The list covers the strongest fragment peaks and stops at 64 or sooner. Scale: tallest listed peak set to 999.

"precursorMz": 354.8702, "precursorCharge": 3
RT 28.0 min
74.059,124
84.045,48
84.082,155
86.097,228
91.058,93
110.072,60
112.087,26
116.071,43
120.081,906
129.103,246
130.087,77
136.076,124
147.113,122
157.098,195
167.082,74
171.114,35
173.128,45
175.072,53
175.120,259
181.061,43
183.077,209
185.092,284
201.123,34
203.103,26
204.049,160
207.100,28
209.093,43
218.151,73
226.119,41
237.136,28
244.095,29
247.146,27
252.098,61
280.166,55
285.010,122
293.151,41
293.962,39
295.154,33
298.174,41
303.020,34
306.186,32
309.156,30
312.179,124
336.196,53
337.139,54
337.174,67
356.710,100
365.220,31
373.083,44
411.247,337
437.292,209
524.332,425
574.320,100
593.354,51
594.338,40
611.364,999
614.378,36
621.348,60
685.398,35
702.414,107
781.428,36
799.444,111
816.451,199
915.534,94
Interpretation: FVNKDQIAK (99%)
Theoretical neutral mass: 1061.5869 Da | Intensity explained: 35% | Backbone bonds with an ion: 6 of 8 | Protein: CD81 antigen (CD81, P60033) | Position in protein: 113-121 | Taxon: Homo sapiens | Residues whose order the peaks leave open: D5-I7
Identified fragments:
m/z 74.059: y1²⁺
m/z 84.045: imm(Q-NH3)
m/z 84.082: imm(K-NH3)
m/z 86.097: imm(L/I)
m/z 120.081: imm(F)
m/z 129.103: y1-H2O
m/z 130.087: y1-NH3
m/z 147.113: y1
m/z 201.123: y2-NH3
m/z 218.151: y2
m/z 247.146: b2
m/z 574.320: y5
m/z 685.398: y6-NH3
m/z 702.414: y6
m/z 799.444: y7-NH3
m/z 816.451: y7
m/z 915.534: y8

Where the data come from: The sample was obtained from Homo sapiens. Digestion: none; peptides measured without protease treatment. Spectrometer: orbitrap.